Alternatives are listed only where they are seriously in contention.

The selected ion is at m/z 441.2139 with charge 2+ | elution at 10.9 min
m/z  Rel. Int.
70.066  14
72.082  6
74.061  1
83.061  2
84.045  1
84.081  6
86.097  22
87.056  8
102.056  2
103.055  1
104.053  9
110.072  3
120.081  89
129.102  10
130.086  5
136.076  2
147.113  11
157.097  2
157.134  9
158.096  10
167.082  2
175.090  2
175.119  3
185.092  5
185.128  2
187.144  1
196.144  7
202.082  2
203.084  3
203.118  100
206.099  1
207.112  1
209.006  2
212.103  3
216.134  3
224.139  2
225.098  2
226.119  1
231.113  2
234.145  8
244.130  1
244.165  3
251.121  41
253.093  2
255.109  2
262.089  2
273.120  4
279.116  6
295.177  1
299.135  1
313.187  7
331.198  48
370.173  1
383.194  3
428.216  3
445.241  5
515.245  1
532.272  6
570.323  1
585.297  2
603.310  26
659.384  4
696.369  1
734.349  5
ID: FMASNPSK
Assignment confidence: confident
Elemental formula: C38H60N10O12S
Monoisotopic mass: 880.4113 Da
Matched intensity: 63%
Assigned peaks: 147.113 -> y1 | 234.145 -> y2 | 331.198 -> y3 | 445.241 -> y4 | 532.272 -> y5 | 603.310 -> y6 | 734.349 -> y7 | 279.116 -> b2 | 129.102 -> y1-H2O | 130.086 -> y1-NH3 | 216.134 -> y2-H2O | 313.187 -> y3-H2O | 428.216 -> y4-NH3 | 515.245 -> y5-NH3 | 585.297 -> y6-H2O | 251.121 -> a2 | 157.097 -> int(PS-CO) | 167.082 -> int(PS-H2O) | 175.090 -> int(MA-CO) | 185.092 -> int(PS) | 202.082 -> int(SN) | 203.084 -> int(MA) | 212.103 -> int(NP) | 255.109 -> int(ASN-H2O) | 273.120 -> int(ASN) | 299.135 -> int(SNP) | 370.173 -> int(ASNP) | 70.066 -> immonium P | 84.081 -> immonium K-NH3 | 87.056 -> immonium N | 104.053 -> immonium M | 120.081 -> immonium F

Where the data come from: The sample comes from Felis catus. Sample conditions: material: brain tissue; health: healthy. The digesting enzyme was trypsin. MS2 spectra: HCD, acquired on Q Exactive HF.